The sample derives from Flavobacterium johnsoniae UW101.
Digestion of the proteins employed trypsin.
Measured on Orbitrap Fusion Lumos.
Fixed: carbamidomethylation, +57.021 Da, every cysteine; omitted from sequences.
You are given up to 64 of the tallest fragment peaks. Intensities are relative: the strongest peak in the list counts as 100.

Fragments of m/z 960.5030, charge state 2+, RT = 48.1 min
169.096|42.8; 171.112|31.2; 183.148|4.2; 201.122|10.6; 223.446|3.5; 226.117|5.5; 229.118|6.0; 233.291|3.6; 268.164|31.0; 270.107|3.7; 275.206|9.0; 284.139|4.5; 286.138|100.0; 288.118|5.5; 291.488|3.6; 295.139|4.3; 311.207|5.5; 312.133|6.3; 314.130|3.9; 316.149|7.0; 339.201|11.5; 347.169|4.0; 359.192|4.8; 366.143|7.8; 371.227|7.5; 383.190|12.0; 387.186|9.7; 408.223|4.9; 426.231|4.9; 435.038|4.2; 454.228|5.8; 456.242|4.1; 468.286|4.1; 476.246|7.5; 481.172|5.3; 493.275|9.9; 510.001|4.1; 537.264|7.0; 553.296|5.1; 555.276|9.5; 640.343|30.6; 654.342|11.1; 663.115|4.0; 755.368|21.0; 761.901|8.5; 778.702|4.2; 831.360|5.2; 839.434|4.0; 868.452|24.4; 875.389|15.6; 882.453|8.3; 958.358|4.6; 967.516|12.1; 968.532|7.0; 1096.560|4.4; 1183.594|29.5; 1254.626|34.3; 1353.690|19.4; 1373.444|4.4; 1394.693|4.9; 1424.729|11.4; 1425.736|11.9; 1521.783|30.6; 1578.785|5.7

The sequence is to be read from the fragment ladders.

A neutral mass of 1918.991 Da follows from the precursor at m/z 960.5030 with charge 2+.

y fragments, read from the C-terminus, starting with one water and one proton (19.018):
y2 275.206: +256.188 = a mass that would fit K + K
y? 493.275: +218.069 = possibly A + M(+15.99), or M + S (order not shown)
y? 640.343: +147.068 = F
y? 755.368: +115.025 = D
y? 868.452: +113.084 = L/I
y? 967.516: +99.064 = V
y? 1096.560: +129.044 = E
y? 1183.594: +87.034 = S
y? 1254.626: +71.032 = A
y? 1353.690: +99.064 = V
y? 1424.729: +71.039 = A
y? 1521.783: +97.054 = P
Intact peptide (MH+) less the final y ion: 398.22 = a gap, not read here

b ions read from the N-terminal end; the starting point is a proton (1.007):
b2 171.112: +170.105 = possibly A + V, or G + L/I (order not shown)
b3 286.138: +115.026 = D

Joining the ladders at b 286.138 and y 1521.783: 113.09 = L/I

Result: (170.105 Da)DLPAVASEVLDF(218.069 Da)(256.188 Da), incomplete where a mass is shown. Read L as L or I.

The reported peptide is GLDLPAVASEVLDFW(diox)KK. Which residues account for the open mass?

170.105 = GL (calculated 170.106)
218.069 = W(diox) (calculated 218.069)
256.188 = KK (calculated 256.190)
Whole peptide: calculated 1919.004 Da, measured 1918.991.

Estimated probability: 0.90
Fragment ions: 169.10 internal PA; 171.11 b2; 201.12 internal LD-CO; 229.12 internal LD; 268.16 internal PAV; 270.11 internal ASE-H2O; 275.21 y2; 286.14 b3; 288.12 internal ASE; 316.15 internal SEV; 339.20 internal PAVA; 347.17 internal W(diox)K; 366.14 internal FW(diox); 387.19 internal VASE; 426.23 internal PAVAS; 476.25 y3-NH3; 481.17 internal DFW(diox); 493.28 y3; 555.28 internal PAVASE; 640.34 y4; 755.37 y5; 868.45 y6; 967.52 y7; 1096.56 y8; 1183.59 y9; 1254.63 y10; 1353.69 y11; 1424.73 y12; 1425.74 y12 13C; 1521.78 y13